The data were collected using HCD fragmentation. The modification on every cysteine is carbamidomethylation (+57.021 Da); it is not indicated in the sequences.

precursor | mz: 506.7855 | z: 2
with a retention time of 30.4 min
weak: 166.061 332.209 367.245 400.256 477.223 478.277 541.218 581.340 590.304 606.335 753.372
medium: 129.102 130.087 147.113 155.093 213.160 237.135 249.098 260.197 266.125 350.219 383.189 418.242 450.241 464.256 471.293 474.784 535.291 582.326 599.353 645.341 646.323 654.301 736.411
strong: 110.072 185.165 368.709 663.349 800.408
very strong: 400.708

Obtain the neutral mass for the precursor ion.
1011.556 Da. Working: subtract the proton mass 1.00728 from the m/z, then multiply by 2.

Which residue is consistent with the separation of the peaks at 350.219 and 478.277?
The residue mass of glutamine (Q) is 128.059, which matches the gap of 128.058.

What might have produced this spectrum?
  IVHQAGM[+15.9949]LK (confidence 0.99)

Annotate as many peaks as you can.
110.072,imm H
129.102,y1-H2O
130.087,y1-NH3
147.113,y1
185.165,a2
213.160,b2
237.135,int. VH
260.197,y2
266.125,int. HQ
332.209,b3-H2O
350.219,b3
368.709,y7-CH4SO++
400.256,y4-CH4SO
400.708,y7++
418.242,y8-CH4SO++
450.241,y8++
464.256,y4
471.293,y5-CH4SO
474.784,precursor-CH4SO++
478.277,b4
535.291,y5
599.353,y6-CH4SO
606.335,b6
646.323,y6-NH3
663.349,y6
736.411,y7-CH4SO
753.372,b7
800.408,y7

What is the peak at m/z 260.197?
For m/z 260.197, the assignment is y2: the last 2 residues (LK), charge 1+.

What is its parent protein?
Actin-related protein 2/3 complex subunit 2 (ARPC2, O15144), residues 109 to 117.

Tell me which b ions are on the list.
b2, b3, b4, b6 and b7.